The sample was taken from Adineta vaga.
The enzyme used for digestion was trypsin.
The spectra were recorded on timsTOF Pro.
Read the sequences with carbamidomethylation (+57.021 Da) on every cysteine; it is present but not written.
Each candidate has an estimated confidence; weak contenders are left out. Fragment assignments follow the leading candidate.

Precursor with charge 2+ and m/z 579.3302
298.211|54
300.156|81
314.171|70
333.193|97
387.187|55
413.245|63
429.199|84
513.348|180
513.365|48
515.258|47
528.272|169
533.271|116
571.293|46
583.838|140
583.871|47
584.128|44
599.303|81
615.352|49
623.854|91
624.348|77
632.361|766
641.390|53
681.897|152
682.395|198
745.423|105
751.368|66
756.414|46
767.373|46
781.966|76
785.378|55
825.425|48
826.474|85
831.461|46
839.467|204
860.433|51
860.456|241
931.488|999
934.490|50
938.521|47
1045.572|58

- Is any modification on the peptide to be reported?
  None to report.

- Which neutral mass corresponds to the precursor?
  1156.646 Da, where the mass equals 2 times (m/z − 1.00728).

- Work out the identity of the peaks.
  b3+ 298.211
internal IAD 300.156
y2+ 333.193
b4+ 413.245
y4-H2O+ 515.258
y4+ 533.271
y6+ 745.423
y7+ 860.456
y8+ 931.488

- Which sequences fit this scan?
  {"LIADIVEAWK": "confident, 99%"}

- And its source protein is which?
  Alpha-actinin (JYZ213_LOCUS43064, A0A815SS68, Adineta steineri), residues 424 to 433; it is shared, with other genes numbering 3.

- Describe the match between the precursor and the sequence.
  That is an error of -2.9 ppm, since the calculated m/z is 579.3319.

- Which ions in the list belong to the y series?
  y2, y4, y6, y7 and y8.